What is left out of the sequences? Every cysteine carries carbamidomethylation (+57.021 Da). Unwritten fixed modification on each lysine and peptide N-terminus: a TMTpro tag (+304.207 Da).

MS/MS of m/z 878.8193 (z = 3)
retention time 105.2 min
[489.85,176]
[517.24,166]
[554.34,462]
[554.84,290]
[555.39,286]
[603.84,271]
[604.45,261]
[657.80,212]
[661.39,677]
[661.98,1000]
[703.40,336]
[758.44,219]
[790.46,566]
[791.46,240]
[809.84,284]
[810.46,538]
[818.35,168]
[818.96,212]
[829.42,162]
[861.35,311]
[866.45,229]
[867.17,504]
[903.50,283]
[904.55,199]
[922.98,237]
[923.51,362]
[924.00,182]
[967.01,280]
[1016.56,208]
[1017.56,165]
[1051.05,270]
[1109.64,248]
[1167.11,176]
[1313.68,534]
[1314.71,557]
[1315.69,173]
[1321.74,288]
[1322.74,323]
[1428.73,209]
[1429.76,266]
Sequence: HLPGGLVEVDPAELLSSVVDAGR, 99%
PTMs: only the fixed ones | Calculated monoisotopic mass: 2633.4349 Da | Precursor error: +0.4 ppm | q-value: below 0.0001 | Organism: Streptomyces formicae
Explained peaks: [(489.85, "b7²⁺"), (517.24, "y5"), (554.34, "b8²⁺"), (603.84, "b9²⁺"), (657.80, "y13²⁺"), (661.39, "b10²⁺"), (703.40, "y7"), (790.46, "y8"), (791.46, "y8 isotope"), (809.84, "b13²⁺"), (829.42, "y16²⁺"), (866.45, "b14²⁺"), (903.50, "y9"), (904.55, "y9 isotope"), (923.51, "b15²⁺"), (967.01, "b16²⁺"), (1016.56, "y10"), (1017.56, "y10 isotope"), (1167.11, "b20²⁺"), (1313.68, "y13"), (1321.74, "b10"), (1428.73, "y14")]

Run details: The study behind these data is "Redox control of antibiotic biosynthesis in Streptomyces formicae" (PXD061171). The biological source of the sample is Streptomyces formicae. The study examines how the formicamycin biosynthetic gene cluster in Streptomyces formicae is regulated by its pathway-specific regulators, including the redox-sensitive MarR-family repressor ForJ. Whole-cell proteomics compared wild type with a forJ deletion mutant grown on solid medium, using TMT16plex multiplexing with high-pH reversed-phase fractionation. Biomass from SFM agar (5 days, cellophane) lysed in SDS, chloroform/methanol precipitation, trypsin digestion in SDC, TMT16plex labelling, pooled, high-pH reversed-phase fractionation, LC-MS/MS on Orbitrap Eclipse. The sample: material: whole-cell biomass; medium: SFM agar; time: 5 days growth. Enzyme: trypsin. Run on Orbitrap Eclipse, fragmented with CID. MS2 resolution: low (0.5 m/z tolerance).